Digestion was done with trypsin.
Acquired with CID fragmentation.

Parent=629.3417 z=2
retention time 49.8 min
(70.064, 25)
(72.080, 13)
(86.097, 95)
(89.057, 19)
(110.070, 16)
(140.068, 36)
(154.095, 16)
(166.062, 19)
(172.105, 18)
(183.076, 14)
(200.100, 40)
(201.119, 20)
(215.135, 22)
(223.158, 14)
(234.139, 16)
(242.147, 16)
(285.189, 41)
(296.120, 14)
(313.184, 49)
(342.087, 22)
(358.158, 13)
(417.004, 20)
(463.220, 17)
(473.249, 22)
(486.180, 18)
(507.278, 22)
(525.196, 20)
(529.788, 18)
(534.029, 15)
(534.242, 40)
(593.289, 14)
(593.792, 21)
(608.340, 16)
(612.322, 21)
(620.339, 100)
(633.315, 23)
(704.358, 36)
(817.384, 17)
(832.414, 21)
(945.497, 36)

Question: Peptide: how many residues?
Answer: 13 residues long.

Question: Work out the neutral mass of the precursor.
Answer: 1256.669 Da, from (m/z − 1.00728) × 2.

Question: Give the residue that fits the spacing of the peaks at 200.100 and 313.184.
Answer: It works out to 113.084, which fits leucine or isoleucine (L/I) (residue mass 113.084).

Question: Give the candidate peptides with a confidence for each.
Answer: QALLQAVAGDGSK
Confidence in the match: very strong

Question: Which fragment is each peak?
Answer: {"234.139": "y2", "463.220": "y5", "534.242": "y6", "633.315": "y7", "704.358": "y8", "832.414": "y9", "945.497": "y10", "473.249": "y10(2+)", "529.788": "y11(2+)", "200.100": "b2", "313.184": "b3", "183.076": "b2-NH3", "608.340": "b6-NH3", "172.105": "a2", "285.189": "a3", "620.339": "precursor-H2O(2+)", "242.147": "int(LQ)", "72.080": "imm. V", "86.097": "imm. L/I"}

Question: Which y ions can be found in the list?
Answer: y2, y5, y6, y7, y8, y9, y10 and y11.